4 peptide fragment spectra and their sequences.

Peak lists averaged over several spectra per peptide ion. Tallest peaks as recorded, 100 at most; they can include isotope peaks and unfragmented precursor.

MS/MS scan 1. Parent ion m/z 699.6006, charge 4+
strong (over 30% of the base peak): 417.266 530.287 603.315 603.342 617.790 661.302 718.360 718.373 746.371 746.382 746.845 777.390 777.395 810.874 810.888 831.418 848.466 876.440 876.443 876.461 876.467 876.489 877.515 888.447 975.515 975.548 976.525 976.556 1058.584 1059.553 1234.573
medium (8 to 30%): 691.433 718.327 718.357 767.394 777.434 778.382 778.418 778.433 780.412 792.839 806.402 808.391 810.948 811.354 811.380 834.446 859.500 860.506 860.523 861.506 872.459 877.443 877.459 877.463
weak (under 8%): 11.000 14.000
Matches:
  AVSREAYVVTVEGLSGDSSGLDADGGKR (prob. 0.90)
Formula: C116H191N35O45
Intensity explained: 41%
Peak identities:
417.266: y_4
603.315: y_6
718.357: y_7
831.418: y_8
888.447: y_9
1234.573: y_13
617.790: y_13++
661.302: y_14++
746.371: y_16++
810.874: y_17++
777.390: b_7
876.461: b_8
975.515: b_9
1058.584: b_10-H2O
1059.553: b_10-NH3
530.287: b_10-NH3++
848.466: a_8
778.382: b_7 isotope
976.525: b_9 isotope

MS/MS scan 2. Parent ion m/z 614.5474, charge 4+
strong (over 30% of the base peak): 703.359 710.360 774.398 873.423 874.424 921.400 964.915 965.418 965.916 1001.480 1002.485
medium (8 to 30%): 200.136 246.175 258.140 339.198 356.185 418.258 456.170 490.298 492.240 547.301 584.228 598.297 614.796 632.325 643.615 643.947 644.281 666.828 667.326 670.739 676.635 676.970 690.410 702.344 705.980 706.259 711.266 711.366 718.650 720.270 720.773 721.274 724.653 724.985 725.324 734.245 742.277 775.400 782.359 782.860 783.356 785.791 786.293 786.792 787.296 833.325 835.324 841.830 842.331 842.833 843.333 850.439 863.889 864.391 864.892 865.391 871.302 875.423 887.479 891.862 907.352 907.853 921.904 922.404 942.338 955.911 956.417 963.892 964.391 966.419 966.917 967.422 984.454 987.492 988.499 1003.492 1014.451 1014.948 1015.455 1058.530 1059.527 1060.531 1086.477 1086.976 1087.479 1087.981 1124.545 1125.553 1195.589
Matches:
  AVLGSVSDYC(+57.02)AHHAHC(+57.02)TVMIVK (prob. 0.99)
Formula: C105H167N31O31S3
Intensity explained: 46%
Peak identities:
246.175: y_2
490.298: y_4
690.410: y_6
850.439: y_7
987.492: y_8
1058.530: y_9
1195.589: y_10
598.297: y_10++
666.828: y_11++
702.344: y_12++
782.359: y_13++
863.889: y_14++
921.400: y_15++
964.915: y_16++
643.615: y_16+++
1014.451: y_17++
676.635: y_17+++
1086.477: y_19++
724.653: y_19+++
955.911: y_16-H2O++
258.140: int(LGS)
643.947: y_16+++ isotope
644.281: y_16+++ 2nd isotope
667.326: y_11++ isotope
676.970: y_17+++ isotope
724.985: y_19+++ isotope
725.324: y_19+++ 2nd isotope
782.860: y_13++ isotope
783.356: y_13++ 2nd isotope
864.391: y_14++ isotope
864.892: y_14++ 2nd isotope
865.391: y_14++ 3rd isotope
921.904: y_15++ isotope
922.404: y_15++ 2nd isotope
956.417: y_16-H2O++ isotope
965.418: y_16++ isotope
965.916: y_16++ 2nd isotope
966.419: y_16++ 3rd isotope
988.499: y_8 isotope
1014.948: y_17++ isotope
1015.455: y_17++ 2nd isotope
1086.976: y_19++ isotope
1087.479: y_19++ 2nd isotope
1087.981: y_19++ 3rd isotope

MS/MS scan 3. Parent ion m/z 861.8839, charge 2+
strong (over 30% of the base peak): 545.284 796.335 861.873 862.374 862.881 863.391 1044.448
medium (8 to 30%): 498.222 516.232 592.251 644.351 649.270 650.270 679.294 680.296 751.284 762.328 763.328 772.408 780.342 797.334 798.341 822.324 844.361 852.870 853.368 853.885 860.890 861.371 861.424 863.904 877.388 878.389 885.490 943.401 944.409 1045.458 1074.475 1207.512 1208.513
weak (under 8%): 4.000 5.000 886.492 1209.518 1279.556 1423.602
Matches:
  AGATGSAYTFFGDQDSK (prob. 0.90)
Formula: C75H107N19O28
Intensity explained: 69%
Peak identities:
592.251: y_5
649.270: y_6
796.335: y_7
943.401: y_8
1044.448: y_9
1207.512: y_10
762.328: y_14++
516.232: b_7
679.294: b_8
780.342: b_9
1074.475: b_11
498.222: b_7-H2O
852.870: parent-H2O++
861.873: parent++
650.270: y_6 isotope
680.296: b_8 isotope
797.334: y_7 isotope
798.341: y_7 2nd isotope
853.368: parent-H2O++ isotope
862.374: parent++ isotope
862.881: parent++ 2nd isotope
863.391: parent++ 3rd isotope
944.409: y_8 isotope
1045.458: y_9 isotope
1208.513: y_10 isotope
1209.518: y_10 2nd isotope

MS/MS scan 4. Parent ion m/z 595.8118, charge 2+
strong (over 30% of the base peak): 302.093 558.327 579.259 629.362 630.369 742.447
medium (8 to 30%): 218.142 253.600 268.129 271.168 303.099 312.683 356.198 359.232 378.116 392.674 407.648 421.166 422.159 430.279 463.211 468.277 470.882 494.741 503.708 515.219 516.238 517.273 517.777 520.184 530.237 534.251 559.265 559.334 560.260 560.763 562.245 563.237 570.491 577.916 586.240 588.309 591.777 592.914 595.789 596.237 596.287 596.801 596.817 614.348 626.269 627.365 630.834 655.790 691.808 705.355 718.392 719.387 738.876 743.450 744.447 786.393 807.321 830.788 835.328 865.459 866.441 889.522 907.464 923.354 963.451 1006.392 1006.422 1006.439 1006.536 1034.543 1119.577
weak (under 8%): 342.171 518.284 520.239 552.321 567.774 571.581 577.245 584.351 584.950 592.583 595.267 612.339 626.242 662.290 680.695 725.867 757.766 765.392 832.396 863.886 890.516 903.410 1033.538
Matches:
  ADDFLAQAALR (prob. 0.99)
Formula: C52H83N15O17
Intensity explained: 33%
Peak identities:
359.232: y_3
430.279: y_4
558.327: y_5
629.362: y_6
742.447: y_7
889.522: y_8
1119.577: y_10
302.093: b_3
562.245: b_5
832.396: b_8
903.410: b_9
271.168: y_2-NH3
612.339: y_6-NH3
534.251: a_5
342.171: int(AQAA)
303.099: b_3 isotope
559.334: y_5 isotope
630.369: y_6 isotope
743.450: y_7 isotope
890.516: y_8 isotope

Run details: Species: Zea mays. Method used for fragmentation: CID.